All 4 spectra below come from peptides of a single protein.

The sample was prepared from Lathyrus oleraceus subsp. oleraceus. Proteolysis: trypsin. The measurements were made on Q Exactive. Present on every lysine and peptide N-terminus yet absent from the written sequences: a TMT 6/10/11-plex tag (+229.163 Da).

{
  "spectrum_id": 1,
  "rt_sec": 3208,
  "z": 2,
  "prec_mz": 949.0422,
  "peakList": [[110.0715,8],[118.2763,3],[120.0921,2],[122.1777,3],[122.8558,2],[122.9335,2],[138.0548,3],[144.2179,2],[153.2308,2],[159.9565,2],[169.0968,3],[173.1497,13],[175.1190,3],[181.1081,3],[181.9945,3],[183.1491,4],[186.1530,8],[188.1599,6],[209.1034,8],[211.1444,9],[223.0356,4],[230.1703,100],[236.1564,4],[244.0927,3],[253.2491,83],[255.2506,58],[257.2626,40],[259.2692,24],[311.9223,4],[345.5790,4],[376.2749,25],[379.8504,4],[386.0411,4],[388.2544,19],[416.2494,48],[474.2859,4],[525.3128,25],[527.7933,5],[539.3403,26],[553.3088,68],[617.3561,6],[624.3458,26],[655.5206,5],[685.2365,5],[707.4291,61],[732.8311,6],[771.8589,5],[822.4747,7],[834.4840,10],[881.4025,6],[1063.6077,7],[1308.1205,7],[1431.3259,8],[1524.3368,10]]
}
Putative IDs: {"WHAPLIENPAYK": "firm, 99%"}
Explained peaks:
376.2749	y1
539.3403	y2
707.4291	y4
1063.6077	y7
416.2494	b1
553.3088	b2
624.3458	b3
834.4840	b5
474.2859	b6(2+)
388.2544	a1
525.3128	a2
169.0968	int(AP)
181.1081	int(HA-CO)
183.1491	int(PL-CO)
209.1034	int(HA)
211.1444	int(PL)
244.0927	int(EN)
110.0715	immonium H
230.1703	whole tag

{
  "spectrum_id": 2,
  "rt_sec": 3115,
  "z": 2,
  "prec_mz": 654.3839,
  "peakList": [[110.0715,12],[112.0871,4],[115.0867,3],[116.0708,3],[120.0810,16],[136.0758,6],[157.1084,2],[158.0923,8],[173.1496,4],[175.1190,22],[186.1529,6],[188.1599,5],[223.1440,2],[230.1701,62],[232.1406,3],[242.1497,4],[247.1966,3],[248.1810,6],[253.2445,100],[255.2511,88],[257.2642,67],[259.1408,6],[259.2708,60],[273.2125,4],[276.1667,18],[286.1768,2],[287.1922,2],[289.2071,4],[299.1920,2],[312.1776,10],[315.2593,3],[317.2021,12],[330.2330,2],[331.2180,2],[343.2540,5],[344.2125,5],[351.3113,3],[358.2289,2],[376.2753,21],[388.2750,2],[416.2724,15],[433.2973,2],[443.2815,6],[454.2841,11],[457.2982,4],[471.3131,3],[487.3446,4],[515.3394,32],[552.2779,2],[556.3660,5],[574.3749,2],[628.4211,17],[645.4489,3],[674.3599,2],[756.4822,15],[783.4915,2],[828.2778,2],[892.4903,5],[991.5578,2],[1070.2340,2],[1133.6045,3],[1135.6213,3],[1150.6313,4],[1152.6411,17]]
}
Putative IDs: {"SVVLQFETR": "firm, 99%"}
Explained peaks:
175.1190	y1
276.1667	y2
552.2779	y4
892.4903	y7
991.5578	y8
317.2021	b1
416.2724	b2
515.3394	b3
628.4211	b4
756.4822	b5
157.1084	y1-H2O
158.0923	y1-NH3
259.1408	y2-NH3
289.2071	a1
388.2750	a2
487.3446	a3
112.0871	immonium R-NH3
120.0810	immonium F
230.1701	whole tag

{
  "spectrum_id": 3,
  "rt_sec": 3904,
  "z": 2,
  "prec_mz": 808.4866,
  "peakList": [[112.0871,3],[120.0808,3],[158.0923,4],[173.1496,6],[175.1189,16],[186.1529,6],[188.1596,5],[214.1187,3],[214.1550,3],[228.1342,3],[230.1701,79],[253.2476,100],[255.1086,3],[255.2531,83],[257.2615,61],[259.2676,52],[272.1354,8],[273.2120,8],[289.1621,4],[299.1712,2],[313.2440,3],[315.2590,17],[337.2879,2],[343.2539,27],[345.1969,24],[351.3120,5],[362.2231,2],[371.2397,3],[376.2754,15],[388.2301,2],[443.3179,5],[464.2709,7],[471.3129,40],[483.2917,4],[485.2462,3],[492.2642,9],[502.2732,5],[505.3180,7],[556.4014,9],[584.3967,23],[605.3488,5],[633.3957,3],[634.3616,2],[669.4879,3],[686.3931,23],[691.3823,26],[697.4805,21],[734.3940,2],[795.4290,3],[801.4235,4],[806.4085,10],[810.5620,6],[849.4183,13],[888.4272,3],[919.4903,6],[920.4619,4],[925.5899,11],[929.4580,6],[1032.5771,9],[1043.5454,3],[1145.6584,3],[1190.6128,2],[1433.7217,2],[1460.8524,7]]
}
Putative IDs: {"LQILIDGEEK": "firm, 99%"}
Explained peaks:
376.2754	y1
505.3180	y2
634.3616	y3
691.3823	y4
806.4085	y5
919.4903	y6
1032.5771	y7
1145.6584	y8
343.2539	b1
471.3129	b2
584.3967	b3
697.4805	b4
810.5620	b5
925.5899	b6
315.2590	a1
443.3179	a2
556.4014	a3
669.4879	a4
230.1701	whole tag

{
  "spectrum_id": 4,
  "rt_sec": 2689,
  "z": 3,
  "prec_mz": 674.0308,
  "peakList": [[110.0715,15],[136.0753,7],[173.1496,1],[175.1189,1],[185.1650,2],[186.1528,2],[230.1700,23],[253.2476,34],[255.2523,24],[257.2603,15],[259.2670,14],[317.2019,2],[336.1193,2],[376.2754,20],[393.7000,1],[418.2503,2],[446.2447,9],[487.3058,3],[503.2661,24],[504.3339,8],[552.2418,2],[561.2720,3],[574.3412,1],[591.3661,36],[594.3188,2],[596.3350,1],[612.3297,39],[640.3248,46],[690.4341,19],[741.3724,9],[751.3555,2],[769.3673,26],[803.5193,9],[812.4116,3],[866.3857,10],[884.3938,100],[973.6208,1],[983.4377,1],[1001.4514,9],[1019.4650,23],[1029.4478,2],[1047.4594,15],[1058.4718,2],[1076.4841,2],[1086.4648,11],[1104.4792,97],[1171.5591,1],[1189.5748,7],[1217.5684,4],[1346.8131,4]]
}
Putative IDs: {"SEGHEDYGLLVSQK": "firm, 99%"}
Explained peaks:
376.2754	y1
504.3339	y2
591.3661	y3
690.4341	y4
803.5193	y5
973.6208	y7
317.2019	b1
446.2447	b2
503.2661	b3
640.3248	b4
769.3673	b5
884.3938	b6
1047.4594	b7
1104.4792	b8
1217.5684	b9
487.3058	y2-NH3
574.3412	y3-NH3
751.3555	b5-H2O
866.3857	b6-H2O
1029.4478	b7-H2O
1086.4648	b8-H2O
418.2503	a2
612.3297	a4
741.3724	a5
1019.4650	a7
1076.4841	a8
1189.5748	a9
336.1193	int(DYG)
110.0715	immonium H
136.0753	immonium Y
230.1700	whole tag

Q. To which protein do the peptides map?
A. Calnexin homolog (KIW84_071049, A0A9D4ZT44, Pisum sativum).

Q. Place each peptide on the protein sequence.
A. SEGHEDYGLLVSQK (66-79), SVVLQFETR (99-107), LQILIDGEEK (199-208), WHAPLIENPAYK (336-347).

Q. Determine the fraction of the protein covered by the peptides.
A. Covered: 45 of 539 residues = 8%.